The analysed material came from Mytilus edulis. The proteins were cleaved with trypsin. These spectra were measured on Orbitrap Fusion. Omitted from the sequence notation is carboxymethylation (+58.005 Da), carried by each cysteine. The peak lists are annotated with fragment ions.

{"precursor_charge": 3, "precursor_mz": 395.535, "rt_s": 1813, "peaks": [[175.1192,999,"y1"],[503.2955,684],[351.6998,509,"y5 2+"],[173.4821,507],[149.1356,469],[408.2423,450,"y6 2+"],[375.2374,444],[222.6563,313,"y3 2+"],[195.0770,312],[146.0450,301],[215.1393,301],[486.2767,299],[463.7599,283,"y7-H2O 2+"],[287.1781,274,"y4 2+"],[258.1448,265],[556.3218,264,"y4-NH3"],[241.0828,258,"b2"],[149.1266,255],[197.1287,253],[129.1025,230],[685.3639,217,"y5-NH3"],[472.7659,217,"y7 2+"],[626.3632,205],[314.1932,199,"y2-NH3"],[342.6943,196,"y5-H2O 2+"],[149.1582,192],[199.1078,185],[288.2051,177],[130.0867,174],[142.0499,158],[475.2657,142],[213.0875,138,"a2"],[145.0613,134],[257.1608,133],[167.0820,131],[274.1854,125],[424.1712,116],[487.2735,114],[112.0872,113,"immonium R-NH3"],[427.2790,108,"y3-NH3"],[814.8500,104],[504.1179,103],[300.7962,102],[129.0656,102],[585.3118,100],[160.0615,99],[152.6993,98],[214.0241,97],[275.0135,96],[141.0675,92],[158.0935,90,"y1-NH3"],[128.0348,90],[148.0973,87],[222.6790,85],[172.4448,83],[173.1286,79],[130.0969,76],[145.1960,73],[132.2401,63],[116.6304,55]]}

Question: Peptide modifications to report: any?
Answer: Yes, the following: cyclisation to pyroglutamate on the N-terminus.

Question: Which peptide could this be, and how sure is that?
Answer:
  (-17.03)-QEELEEIRR (very strong, 99%)